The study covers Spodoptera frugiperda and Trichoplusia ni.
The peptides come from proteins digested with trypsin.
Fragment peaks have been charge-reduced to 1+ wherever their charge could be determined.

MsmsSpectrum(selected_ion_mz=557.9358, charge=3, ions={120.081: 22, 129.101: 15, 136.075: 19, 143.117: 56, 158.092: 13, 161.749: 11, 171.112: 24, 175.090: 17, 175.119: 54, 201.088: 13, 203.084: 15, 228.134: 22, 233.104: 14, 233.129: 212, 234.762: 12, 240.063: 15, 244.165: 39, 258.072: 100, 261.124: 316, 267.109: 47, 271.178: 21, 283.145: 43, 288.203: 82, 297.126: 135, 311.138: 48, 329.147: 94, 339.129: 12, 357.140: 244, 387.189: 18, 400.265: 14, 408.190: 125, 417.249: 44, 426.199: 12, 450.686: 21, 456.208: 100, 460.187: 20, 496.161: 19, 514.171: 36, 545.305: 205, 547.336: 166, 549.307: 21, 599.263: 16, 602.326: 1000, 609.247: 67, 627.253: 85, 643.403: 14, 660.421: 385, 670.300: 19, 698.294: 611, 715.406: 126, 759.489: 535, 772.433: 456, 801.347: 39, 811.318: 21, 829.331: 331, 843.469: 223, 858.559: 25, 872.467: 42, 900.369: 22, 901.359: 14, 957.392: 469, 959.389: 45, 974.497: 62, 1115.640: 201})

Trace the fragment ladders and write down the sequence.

The precursor at m/z 557.9358 with charge 3+ has a neutral mass of 1670.786 Da.

y fragments, read from the C-terminus, starting with one water and one proton (19.018):
y1 175.119: +156.101 = R
y2 288.203: +113.084 = L/I
y3 417.249: +129.046 = E
y? 545.305: +128.056 = a gap that may be Q, or A + G (this step gives no order)
y? 602.326: +57.021 = G
y? 715.406: +113.080 = L/I
y? 772.433: +57.027 = G
y? 843.469: +71.036 = A
What is left from the last y ion to MH+: 828.32 = a gap (residues unknown)

b ions read from the N-terminal end; the starting point is a proton (1.007):
b2 267.109: +266.102 = a gap that may be E + H (this step gives no order)
b4 514.171: +247.062 = a gap that may be C(+57.02) + S (this step gives no order)
b5 627.253: +113.082 = L/I
b6 698.294: +71.041 = A
b7 829.331: +131.037 = M
b8 900.369: +71.038 = A
b9 957.392: +57.023 = G

Putting the steps together: <266.102><247.062>LAMAGLG<128.056>ELR. This is not a full sequence. Any L could be I.

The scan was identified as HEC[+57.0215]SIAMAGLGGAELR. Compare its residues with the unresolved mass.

266.102 = HE (calculated 266.102)
247.062 = C[+57.0215]S (calculated 247.063)
128.056 = GA (calculated 128.059)
Whole peptide: calculated 1670.787 Da, measured 1670.786.

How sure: confident
Marked peaks: y1 +R = 175.119; y2 +L = 288.203; y3 +E = 417.249; y5 +GA = 545.305; y6 +G = 602.326; y7 +L = 715.406; y8 +G = 772.433; y9 +A = 843.469; b2 +HE = 267.109; b4 +C[+57.0215]S = 514.171; b5 +I = 627.253; b6 +A = 698.294; b7 +M = 829.331; b8 +A = 900.369; b8^2 = 450.686; b9 +G = 957.392; y1-17 = 158.092; y2-17 = 271.178; b4-18 = 496.161; b5-18 = 609.247; b7-18 = 811.318; a5 = 599.263; a6 = 670.300; internal-GL-28 = 143.117; internal-GL = 171.112; internal-AM-28 = 175.090; internal-AE = 201.088; internal-AM = 203.084; internal-GLG = 228.134